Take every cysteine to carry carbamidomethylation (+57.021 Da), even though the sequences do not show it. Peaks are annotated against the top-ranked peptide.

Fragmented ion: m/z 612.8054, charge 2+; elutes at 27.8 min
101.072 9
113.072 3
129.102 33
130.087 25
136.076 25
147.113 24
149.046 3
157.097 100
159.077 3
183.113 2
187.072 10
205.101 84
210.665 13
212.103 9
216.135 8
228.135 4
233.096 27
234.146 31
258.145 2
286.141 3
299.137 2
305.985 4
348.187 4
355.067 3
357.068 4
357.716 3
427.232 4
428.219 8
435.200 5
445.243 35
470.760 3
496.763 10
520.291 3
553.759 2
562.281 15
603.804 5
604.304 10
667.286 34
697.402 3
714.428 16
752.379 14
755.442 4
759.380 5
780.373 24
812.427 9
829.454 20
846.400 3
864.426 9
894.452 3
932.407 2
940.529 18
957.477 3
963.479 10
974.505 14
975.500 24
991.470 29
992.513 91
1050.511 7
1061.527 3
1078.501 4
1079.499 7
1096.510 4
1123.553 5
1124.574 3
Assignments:
y1-H2O: 129.102
y1-NH3: 130.087
Y immonium: 136.076
y1: 147.113
a2: 205.101
int. PN: 212.103
y2-H2O: 216.135
b2: 233.096
y2: 234.146
int. PNS: 299.137
y3: 348.187
y6²⁺: 357.716
y4-H2O: 427.232
y4-NH3: 428.219
int. YDR: 435.200
y4: 445.243
y8²⁺: 496.763
y9²⁺: 562.281
precursor-H2O²⁺: 603.804
b5: 667.286
y6-NH3: 697.402
y6: 714.428
a6: 752.379
b6: 780.373
y7-NH3: 812.427
y7: 829.454
a8: 963.479
y8-H2O: 974.505
y8-NH3: 975.500
b8: 991.470
y8: 992.513
a9: 1050.511
b9: 1078.501
y9: 1123.553
Best hit: TMYDRIPNSK
Conf.: very strong, 99%
Mods: none; Calculated monoisotopic mass: 1223.5969 Da; Explained intensity: 73%; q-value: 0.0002; Organism: Clostridioides difficile; Residues whose order the peaks leave open: none

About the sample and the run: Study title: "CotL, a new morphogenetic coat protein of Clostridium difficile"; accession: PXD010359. The origin of the sample is Clostridioides difficile 630. Recorded for this sample: strain: 630; material: spores; extract: total spore proteins, urea 8 M. Digestion enzyme: trypsin. Which instrument and fragmentation? Q Exactive HF and HCD.